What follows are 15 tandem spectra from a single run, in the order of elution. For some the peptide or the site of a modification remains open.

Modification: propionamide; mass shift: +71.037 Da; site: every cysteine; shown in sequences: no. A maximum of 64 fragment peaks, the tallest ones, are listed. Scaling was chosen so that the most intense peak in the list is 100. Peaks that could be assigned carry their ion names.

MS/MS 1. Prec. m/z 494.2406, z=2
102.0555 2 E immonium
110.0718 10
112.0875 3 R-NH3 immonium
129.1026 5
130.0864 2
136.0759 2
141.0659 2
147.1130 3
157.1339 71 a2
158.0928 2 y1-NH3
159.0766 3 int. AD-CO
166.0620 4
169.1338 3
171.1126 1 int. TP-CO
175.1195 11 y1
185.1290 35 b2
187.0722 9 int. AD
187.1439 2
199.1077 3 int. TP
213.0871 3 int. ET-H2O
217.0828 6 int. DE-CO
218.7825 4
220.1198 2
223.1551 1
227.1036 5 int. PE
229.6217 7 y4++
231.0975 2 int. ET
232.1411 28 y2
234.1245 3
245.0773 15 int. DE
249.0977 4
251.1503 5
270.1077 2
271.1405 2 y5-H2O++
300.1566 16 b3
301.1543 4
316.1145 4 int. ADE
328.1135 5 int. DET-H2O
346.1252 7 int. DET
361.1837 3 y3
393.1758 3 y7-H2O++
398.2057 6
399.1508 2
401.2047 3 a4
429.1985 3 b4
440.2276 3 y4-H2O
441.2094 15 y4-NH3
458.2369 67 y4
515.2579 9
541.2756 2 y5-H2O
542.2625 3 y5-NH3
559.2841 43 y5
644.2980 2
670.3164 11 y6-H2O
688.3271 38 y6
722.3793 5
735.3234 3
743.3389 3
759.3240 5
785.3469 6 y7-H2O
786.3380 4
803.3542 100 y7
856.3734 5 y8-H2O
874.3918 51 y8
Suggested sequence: LADETPEGR [very strong]
Backbone bonds with an ion: 8 of 8
Order not fixed by the main ion series: none

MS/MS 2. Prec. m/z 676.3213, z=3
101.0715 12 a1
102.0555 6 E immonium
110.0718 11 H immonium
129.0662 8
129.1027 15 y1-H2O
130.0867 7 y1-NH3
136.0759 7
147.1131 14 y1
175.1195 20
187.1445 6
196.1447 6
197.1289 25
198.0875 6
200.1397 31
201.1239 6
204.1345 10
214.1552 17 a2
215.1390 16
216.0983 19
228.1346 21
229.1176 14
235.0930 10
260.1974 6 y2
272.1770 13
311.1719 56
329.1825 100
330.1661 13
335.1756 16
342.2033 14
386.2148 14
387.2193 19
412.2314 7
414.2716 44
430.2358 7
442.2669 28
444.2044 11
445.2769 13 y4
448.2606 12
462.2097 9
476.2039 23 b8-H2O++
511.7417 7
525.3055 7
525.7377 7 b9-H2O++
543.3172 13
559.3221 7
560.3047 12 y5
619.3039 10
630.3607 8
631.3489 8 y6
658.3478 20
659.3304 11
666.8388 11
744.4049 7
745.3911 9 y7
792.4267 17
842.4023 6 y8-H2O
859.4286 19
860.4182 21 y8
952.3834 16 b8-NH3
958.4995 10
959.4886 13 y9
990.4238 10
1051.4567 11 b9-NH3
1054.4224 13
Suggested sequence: QIEQHM[Oxidation]GEVVDNAN[Deamidated]GQLK [very weak]; or QIEQHM[Oxidation]GEVVDN[Deamidated]ANGQLK [very weak]; or Q[Deamidated]IEQHM[Oxidation]GEVVDNANGQLK [very weak]
The site of the modification is ambiguous.

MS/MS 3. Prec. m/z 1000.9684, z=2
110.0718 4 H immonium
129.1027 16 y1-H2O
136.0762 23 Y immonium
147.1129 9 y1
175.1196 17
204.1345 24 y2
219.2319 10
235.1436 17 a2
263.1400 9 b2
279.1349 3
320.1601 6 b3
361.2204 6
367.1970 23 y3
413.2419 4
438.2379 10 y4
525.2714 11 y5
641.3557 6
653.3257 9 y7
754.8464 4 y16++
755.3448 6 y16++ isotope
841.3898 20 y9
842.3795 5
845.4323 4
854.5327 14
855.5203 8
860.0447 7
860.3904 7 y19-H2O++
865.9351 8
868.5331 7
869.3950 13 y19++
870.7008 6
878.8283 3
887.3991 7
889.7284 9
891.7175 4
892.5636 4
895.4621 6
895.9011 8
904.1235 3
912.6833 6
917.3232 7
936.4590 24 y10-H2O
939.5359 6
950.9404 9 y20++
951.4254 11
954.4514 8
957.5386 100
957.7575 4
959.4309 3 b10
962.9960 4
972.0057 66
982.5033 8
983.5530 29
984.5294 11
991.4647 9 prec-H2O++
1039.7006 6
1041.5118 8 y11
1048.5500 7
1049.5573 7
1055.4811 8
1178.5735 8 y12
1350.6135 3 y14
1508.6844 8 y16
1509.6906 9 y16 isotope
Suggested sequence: VYGTAGTGDHSLGMGASAYGK with an M+1 precursor [very strong]
Backbone bonds with an ion: 14 of 20
Order not fixed by the main ion series: T4-A5, G6-T7, G8-D9, S11-L12, G13-M14, G15-A16

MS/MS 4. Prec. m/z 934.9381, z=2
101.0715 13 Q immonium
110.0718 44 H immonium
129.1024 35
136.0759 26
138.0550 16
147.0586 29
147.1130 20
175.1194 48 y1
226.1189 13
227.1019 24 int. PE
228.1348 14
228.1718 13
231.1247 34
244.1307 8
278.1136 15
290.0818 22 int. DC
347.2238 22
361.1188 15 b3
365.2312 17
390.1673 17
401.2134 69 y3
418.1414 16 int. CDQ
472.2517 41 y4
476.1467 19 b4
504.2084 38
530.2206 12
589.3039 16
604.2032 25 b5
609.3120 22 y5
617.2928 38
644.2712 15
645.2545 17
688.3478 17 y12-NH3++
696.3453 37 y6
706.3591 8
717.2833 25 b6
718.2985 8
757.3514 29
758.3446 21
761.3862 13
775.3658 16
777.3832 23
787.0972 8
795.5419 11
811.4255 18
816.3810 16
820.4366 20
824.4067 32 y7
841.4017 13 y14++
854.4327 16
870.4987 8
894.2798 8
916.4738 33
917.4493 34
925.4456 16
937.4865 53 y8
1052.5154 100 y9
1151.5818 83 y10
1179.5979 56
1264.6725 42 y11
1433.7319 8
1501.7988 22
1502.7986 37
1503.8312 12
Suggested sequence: ADCDQLVDLQSHAPER with an M+1 precursor [very strong]
Backbone bonds with an ion: 13 of 15
Order not fixed by the main ion series: A1-D2, P14-E15

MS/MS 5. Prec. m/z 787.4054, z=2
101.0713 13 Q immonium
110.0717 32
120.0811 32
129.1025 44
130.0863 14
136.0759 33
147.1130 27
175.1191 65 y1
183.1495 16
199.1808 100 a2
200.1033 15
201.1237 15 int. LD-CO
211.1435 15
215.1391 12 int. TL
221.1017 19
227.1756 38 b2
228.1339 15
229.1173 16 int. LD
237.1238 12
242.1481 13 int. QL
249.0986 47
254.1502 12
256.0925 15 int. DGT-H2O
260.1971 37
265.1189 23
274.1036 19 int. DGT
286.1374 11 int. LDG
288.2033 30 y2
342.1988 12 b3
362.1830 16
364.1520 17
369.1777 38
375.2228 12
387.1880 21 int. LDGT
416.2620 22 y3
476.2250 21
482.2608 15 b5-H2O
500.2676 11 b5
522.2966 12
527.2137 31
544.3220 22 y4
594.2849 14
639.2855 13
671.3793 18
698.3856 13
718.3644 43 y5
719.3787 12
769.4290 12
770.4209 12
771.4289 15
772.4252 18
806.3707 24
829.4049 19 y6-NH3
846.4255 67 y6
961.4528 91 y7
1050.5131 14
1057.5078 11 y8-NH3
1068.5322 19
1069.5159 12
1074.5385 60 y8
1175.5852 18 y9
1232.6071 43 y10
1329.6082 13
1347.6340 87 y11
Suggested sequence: ILDGTLDQCQQLR [very strong]
Backbone bonds with an ion: 11 of 12
Order not fixed by the main ion series: none

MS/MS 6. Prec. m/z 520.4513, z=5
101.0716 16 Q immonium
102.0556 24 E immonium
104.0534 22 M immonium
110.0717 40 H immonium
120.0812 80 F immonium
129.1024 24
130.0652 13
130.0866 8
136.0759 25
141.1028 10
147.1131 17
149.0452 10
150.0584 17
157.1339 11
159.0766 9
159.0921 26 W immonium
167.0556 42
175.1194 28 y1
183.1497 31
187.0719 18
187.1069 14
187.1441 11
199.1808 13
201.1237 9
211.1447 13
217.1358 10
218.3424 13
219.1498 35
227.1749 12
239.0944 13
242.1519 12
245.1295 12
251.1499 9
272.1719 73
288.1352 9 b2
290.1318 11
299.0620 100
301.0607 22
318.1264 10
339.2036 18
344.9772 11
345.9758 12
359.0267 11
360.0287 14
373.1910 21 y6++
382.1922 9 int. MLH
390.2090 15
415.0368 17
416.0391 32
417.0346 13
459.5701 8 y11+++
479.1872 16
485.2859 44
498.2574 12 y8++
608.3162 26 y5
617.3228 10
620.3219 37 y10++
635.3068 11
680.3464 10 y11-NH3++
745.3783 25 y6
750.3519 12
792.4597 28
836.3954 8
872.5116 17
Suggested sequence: WTISGEGDMMLHPFHIHGTQFR with an M+1 precursor [strong]
Backbone bonds with an ion: 7 of 21
Order not fixed by the main ion series: W1-T2, I3-L11, P13-F14, H15-I16, G18-F21

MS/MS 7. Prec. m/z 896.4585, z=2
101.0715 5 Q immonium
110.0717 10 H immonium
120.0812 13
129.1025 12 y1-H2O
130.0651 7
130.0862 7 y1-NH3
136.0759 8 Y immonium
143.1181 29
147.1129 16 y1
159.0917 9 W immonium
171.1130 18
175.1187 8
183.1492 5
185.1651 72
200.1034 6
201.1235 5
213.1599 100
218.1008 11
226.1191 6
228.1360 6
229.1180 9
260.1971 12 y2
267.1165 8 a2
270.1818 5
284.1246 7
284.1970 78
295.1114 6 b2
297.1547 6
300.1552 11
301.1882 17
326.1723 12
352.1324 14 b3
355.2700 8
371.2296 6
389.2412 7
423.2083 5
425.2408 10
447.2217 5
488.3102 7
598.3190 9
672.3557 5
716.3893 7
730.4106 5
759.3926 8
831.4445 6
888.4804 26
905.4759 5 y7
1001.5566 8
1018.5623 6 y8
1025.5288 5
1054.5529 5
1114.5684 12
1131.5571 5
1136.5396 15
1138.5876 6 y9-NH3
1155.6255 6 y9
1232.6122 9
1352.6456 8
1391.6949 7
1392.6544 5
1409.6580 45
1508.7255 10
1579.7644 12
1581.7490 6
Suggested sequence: MYGVWHLTEQWTLK [strong]
Backbone bonds with an ion: 7 of 13
Order not fixed by the main ion series: M1-Y2, V4-W5, T8-T12

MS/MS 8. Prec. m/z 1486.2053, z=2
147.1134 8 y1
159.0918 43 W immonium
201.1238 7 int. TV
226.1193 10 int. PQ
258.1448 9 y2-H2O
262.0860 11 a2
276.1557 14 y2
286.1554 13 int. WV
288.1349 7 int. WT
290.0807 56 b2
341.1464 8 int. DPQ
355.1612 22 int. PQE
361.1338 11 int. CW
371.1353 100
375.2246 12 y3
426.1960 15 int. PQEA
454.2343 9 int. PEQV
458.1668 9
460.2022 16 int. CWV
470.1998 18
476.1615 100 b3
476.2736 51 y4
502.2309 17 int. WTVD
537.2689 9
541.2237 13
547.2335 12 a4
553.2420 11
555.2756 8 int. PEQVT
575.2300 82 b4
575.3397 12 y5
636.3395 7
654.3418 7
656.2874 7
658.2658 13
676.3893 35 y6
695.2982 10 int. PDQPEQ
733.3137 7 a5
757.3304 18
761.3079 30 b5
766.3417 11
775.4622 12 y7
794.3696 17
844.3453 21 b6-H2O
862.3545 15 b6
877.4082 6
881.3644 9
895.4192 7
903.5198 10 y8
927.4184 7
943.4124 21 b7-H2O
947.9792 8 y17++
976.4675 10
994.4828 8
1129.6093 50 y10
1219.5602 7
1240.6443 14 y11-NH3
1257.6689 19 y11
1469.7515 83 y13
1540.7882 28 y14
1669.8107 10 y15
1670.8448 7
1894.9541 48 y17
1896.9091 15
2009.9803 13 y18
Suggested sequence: DCWVWTVDPQEAPDQPEQVTVTVEK with an M+1 precursor [very strong]
Backbone bonds with an ion: 20 of 24
Order not fixed by the main ion series: D1-C2, P9-Q10, P13-D14, P16-E17

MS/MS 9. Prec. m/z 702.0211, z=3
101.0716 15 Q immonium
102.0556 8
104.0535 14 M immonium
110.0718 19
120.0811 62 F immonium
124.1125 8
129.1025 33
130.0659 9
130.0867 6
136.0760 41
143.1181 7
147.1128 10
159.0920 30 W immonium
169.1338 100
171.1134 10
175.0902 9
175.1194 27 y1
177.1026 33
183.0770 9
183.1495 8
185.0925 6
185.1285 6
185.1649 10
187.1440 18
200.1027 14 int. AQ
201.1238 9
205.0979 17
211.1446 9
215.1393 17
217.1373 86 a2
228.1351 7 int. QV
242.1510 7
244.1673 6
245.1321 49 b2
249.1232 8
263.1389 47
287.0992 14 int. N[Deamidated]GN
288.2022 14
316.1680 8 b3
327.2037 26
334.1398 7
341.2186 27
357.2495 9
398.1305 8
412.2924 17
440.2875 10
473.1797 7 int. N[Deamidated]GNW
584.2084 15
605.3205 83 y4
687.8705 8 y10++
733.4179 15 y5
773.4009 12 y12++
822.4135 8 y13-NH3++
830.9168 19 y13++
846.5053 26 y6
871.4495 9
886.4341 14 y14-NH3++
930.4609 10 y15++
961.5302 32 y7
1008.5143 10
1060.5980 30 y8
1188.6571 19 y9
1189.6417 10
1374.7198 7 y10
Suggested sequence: LMAQN[Deamidated]GNWQVDLKPWFR [strong]
Backbone bonds with an ion: 12 of 16
Order not fixed by the main ion series: L1-M2, G6-N7, P14-F16

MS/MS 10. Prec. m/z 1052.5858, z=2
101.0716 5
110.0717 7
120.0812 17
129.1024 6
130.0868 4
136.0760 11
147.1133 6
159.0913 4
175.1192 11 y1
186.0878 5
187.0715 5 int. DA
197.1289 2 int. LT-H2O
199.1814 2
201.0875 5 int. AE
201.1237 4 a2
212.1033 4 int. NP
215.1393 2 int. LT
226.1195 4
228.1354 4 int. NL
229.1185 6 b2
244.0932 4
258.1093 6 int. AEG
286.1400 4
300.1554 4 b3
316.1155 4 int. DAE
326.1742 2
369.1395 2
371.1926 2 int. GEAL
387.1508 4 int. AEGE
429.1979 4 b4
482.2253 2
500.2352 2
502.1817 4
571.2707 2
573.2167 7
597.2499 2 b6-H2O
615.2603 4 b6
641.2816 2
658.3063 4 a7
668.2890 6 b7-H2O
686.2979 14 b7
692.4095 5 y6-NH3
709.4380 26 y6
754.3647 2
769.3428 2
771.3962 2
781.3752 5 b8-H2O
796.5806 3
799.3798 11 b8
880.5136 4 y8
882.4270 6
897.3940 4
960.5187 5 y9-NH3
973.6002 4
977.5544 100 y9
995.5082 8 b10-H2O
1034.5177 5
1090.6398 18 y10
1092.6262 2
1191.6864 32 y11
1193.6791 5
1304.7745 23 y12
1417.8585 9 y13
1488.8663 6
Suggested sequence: LDAEGEALLTIPGNPPNLLR with an M+1 precursor [very strong]
Backbone bonds with an ion: 12 of 19
Order not fixed by the main ion series: L1-D2, G5-E6, G13-N14, P15-L19

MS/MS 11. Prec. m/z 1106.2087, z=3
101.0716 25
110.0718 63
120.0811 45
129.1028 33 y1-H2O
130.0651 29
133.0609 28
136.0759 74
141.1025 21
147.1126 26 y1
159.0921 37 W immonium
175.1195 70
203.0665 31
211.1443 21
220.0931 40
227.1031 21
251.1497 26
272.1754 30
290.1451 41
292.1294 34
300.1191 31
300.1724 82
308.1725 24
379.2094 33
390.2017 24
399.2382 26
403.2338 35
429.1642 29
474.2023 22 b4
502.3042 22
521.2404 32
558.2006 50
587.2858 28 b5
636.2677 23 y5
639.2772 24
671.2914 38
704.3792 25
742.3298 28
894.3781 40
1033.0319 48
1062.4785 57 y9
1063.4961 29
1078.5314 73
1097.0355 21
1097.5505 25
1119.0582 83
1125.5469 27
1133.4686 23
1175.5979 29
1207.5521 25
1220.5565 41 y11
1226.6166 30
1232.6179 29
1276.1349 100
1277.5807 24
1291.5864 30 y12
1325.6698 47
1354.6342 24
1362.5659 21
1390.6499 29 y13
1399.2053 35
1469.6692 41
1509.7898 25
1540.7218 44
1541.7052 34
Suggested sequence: TADWIVDLGPEGGSGGGEILVAGTPETVADCEK with an M+2 precursor [strong]; or LDYQFVSNIGDAGTVGARPDNTMLSLGVSYR [very weak]
Different peptides fit this precursor.
Backbone bonds with an ion: 8 of 32
Order not fixed by the main ion series: T1-W4, V6-L20, G23-T24, P25-V28, A29-E32

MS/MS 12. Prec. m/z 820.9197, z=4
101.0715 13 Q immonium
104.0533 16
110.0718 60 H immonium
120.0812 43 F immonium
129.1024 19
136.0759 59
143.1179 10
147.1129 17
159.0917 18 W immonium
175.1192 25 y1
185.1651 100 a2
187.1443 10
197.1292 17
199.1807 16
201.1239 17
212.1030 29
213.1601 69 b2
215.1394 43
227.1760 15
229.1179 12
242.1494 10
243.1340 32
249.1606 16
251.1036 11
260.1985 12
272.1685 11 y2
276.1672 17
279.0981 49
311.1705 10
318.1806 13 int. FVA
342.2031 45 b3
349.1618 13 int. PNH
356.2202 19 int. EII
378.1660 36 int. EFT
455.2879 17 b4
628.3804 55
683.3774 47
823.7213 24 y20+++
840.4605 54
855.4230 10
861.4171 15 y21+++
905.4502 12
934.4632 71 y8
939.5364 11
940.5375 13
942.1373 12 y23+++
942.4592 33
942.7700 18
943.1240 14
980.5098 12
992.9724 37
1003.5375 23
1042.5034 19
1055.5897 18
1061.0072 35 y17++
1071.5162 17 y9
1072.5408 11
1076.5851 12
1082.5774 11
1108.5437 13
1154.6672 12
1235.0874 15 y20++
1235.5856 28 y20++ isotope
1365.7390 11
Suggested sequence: LVEIIELPNHPWFVACQFHPEFTSTPR with an M+2 precursor [strong]
Backbone bonds with an ion: 10 of 26
Order not fixed by the main ion series: L1-V2, I5-E6, P8-H10, P11-F18, P20-T25

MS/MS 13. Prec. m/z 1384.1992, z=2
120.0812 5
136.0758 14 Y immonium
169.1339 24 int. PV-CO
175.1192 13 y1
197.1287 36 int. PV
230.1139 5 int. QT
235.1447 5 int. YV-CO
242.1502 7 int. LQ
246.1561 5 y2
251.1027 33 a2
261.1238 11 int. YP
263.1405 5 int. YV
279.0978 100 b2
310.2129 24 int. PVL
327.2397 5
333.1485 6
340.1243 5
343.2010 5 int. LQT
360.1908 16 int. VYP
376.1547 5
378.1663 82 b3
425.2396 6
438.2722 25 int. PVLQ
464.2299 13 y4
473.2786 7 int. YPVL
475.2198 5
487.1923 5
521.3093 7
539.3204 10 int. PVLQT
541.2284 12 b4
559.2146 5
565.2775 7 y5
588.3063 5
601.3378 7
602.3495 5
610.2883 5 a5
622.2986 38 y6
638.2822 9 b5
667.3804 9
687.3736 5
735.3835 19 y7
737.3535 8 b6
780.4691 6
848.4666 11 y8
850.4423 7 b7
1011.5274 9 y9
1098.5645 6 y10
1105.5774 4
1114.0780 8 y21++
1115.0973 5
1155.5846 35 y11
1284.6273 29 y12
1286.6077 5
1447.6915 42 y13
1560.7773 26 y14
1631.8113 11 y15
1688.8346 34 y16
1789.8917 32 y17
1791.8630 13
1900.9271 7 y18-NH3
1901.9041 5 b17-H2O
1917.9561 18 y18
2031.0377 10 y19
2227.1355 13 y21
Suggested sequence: DYVYPVLQTGALYEGSYLLGTSMAR [strong]
Backbone bonds with an ion: 22 of 24
Order not fixed by the main ion series: D1-Y2, S22-M23

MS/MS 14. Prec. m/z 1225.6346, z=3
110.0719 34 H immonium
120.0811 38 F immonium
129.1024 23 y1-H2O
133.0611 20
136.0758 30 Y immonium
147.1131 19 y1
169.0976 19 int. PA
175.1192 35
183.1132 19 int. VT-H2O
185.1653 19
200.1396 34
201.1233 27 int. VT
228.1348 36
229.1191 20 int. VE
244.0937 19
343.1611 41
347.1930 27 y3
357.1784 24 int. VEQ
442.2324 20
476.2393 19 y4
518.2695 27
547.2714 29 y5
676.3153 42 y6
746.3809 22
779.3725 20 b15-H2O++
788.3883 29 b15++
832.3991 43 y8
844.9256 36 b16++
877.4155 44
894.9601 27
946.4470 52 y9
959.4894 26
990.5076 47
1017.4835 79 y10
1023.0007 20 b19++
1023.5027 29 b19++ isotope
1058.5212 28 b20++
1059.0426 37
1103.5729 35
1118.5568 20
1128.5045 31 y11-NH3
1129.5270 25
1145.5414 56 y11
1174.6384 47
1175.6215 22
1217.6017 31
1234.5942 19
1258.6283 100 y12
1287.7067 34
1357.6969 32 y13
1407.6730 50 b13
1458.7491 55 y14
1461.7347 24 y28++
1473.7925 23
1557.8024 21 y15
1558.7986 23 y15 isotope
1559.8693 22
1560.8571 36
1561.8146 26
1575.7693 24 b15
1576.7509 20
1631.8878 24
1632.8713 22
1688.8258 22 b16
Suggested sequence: LGFGVYNVHTGFDPALVEQAVTVLQANGVEAEAEK with an M+2 precursor [very strong]
Backbone bonds with an ion: 18 of 34
Order not fixed by the main ion series: L1-N7, V8-D13, P14-A15, V17-Q19, G28-V29, A33-E34

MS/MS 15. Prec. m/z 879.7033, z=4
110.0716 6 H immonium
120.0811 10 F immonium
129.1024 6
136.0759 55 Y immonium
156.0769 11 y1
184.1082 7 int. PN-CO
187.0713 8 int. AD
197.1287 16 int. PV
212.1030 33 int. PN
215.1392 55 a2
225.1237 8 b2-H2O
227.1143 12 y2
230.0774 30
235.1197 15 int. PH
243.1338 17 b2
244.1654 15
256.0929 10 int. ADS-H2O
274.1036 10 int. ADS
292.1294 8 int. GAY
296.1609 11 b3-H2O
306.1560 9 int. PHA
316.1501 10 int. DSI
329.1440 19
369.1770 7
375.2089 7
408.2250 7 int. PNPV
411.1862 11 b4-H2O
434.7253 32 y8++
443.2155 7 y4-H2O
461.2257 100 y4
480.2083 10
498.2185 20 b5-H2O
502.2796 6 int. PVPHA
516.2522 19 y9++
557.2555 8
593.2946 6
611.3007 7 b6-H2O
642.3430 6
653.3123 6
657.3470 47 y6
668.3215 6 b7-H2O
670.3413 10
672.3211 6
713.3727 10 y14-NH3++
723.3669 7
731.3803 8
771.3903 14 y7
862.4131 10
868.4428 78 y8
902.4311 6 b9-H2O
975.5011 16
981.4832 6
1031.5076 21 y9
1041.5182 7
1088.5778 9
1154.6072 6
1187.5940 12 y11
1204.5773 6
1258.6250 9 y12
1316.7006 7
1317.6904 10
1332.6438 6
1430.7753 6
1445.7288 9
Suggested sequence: EIADSIGAYLFVDMAHVAGLIAAGVYPNPVPHAH [strong]
Backbone bonds with an ion: 10 of 33
Order not fixed by the main ion series: E1-I2, A3-A22, G24-V25, P29-V30, P31-H32

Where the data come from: The proteins had been digested by trypsin. Instrument for these spectra: Q Exactive.